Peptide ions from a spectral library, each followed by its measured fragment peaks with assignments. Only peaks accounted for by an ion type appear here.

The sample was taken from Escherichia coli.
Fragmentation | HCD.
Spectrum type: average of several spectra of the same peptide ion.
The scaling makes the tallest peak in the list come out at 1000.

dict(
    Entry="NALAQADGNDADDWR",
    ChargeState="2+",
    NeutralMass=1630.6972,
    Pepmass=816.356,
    peakList=[(361.199, 1000, "y2"), (299.172, 686, "b3"), (186.088, 532, "b2"), (158.093, 403, "a2"), (948.384, 327, "y8"), (1134.446, 325, "y10"), (175.119, 318, "y1"), (1063.412, 252, "y9"), (1333.543, 222, "y12"), (662.292, 201, "y5"), (476.226, 166, "y3"), (370.209, 143, "b4"), (282.145, 142, "b3-NH3"), (271.177, 123, "a3"), (1245.480, 118, "y11-NH3"), (1262.505, 104, "y11"), (281.162, 80, "b3-H2O"), (777.317, 56, "y6"), (159.093, 49, "immonium W"), (591.253, 49, "y4"), (271.142, 47, "internal-AQA"), (353.182, 46, "b4-NH3"), (313.188, 39, "internal-LAQ"), (169.061, 38, "b2-NH3"), (1244.495, 38, "y11-H2O"), (891.364, 37, "y7"), (622.749, 35, "y11-H2O++"), (344.171, 29, "y2-NH3"), (569.306, 25, "b6"), (931.364, 25, "y8-NH3"), (157.109, 22, "y1-H2O")]
)
Est. probability: 0.99